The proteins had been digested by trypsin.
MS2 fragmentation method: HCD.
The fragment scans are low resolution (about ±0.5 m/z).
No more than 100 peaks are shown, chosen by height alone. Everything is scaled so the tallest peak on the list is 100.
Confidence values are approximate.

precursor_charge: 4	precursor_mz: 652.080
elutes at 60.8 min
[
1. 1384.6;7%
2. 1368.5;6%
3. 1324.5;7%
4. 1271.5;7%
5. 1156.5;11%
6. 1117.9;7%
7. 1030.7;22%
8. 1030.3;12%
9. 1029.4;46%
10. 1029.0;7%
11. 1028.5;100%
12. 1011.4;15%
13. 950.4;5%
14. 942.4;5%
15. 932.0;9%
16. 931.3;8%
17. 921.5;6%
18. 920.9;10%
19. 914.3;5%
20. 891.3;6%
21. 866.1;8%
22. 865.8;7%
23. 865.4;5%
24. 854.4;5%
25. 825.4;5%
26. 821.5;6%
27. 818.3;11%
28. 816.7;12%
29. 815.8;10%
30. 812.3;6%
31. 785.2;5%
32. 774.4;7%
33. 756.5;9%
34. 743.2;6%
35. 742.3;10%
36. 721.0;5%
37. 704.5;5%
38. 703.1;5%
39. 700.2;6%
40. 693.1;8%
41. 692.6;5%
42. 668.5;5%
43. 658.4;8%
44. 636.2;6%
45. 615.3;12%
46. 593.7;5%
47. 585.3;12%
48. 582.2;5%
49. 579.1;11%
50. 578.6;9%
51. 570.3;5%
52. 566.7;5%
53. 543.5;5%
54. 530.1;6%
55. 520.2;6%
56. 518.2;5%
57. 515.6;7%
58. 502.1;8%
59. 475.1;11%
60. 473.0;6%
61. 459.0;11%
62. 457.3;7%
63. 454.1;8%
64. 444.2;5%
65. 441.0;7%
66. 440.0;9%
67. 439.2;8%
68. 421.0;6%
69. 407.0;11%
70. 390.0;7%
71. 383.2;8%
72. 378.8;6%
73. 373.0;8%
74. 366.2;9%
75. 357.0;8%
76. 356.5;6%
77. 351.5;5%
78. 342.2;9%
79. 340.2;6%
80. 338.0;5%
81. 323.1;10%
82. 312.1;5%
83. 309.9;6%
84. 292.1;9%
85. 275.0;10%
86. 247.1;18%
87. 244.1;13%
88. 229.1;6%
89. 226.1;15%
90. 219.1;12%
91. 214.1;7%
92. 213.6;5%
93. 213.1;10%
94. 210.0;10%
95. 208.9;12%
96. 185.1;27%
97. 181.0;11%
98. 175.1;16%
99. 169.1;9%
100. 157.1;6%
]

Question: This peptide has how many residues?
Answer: Length: 21 residues.

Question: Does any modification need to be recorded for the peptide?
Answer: Yes: carbamidomethylation on C16.

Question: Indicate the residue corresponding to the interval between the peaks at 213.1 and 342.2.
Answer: A gap of 129.1 fits glutamate (E), residue mass 129.0.

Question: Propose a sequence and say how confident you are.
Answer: VLENEYQVFVNNKPIC(+57.02)QFAHR
Est. probability: 99%
Next best: none in contention

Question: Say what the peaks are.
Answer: 1028.5 y8, 185.1 a2, 175.1 y1, 1011.4 y8-NH3 or y16++, 585.3 b5, 818.3 y6, 1156.5 y9, 742.3 y12++, 815.8 y13++, 213.1 b2, 366.2 y3-NH3, 342.2 b3, 439.2 b4-NH3, 383.2 y3, 658.4 y5, 1384.6 y11, 312.1 y2, 865.4 y14++

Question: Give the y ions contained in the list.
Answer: y1, y2, y3, y5, y6, y8, y9, y11, y12, y13 and y14.

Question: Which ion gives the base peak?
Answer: What appears at m/z 1028.5 is y8, namely the last 8 residues (PICQFAHR), charge 1+.

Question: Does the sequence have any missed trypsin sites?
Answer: There are none.

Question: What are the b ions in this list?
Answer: b2, b3 and b5.